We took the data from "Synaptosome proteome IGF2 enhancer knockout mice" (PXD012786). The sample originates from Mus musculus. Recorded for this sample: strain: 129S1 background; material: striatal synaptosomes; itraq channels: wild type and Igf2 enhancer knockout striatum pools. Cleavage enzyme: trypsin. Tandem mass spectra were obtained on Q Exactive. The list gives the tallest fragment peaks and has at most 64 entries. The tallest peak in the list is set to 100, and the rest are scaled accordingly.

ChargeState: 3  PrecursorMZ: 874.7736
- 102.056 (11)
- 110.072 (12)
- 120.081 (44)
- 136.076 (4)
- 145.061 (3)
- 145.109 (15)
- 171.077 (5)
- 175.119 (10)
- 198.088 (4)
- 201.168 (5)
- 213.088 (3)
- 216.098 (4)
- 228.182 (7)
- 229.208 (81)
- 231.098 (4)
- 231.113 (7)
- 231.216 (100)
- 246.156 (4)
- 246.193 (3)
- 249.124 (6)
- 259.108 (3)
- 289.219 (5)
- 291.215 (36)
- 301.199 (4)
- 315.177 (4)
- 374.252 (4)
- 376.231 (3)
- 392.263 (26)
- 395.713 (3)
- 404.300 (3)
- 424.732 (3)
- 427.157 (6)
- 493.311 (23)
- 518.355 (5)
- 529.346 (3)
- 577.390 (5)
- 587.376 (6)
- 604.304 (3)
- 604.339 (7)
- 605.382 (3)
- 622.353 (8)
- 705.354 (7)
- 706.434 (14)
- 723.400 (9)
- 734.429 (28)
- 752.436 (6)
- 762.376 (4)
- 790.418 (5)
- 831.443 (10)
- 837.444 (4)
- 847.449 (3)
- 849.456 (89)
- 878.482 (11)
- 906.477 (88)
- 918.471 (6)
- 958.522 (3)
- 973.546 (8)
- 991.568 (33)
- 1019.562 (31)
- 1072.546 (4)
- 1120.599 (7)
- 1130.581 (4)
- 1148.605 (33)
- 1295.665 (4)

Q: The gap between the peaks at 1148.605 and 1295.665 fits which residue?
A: The gap is 147.060, which matches phenylalanine (F), residue mass 147.068.

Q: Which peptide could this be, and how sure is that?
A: [+144.1021]-TK[+144.1021]SEN[+0.9840]GLEFTSSGSANTETTK[+144.1021] (confidence 0.99)

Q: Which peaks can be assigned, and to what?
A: 102.06 [immonium E] | 120.08 [immonium F] | 145.06 [internal-SG] | 145.11 [cleaved tag] | 198.09 [internal-NT-H2O] | 213.09 [internal-TE-H2O] | 216.10 [internal-NT] | 231.10 [internal-TE] | 231.11 [internal-FT-H2O] | 246.16 [b1] | 249.12 [internal-FT] | 291.22 [y1] | 374.25 [y2-H2O] | 392.26 [y2] | 493.31 [y3] | 518.36 [b2] | 577.39 [a3] | 587.38 [b3-H2O] | 604.30 [internal-K[+144.1021]SEN[+0.9840]] | 604.34 [y4-H2O] | 605.38 [b3] | 622.35 [y4] | 706.43 [a4] | 723.40 [y5] | 734.43 [b4] | 831.44 [b5-H2O] | 837.44 [y6] | 849.46 [b5] | 878.48 [a6] | 906.48 [b6] | 991.57 [a7] | 1019.56 [b7] | 1148.61 [b8] | 1295.67 [b9]

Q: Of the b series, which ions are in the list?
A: b1, b2, b3, b4, b5, b6, b7, b8 and b9.

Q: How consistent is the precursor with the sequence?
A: Referenced to the computed m/z of 874.7751, the error is -1.7 ppm.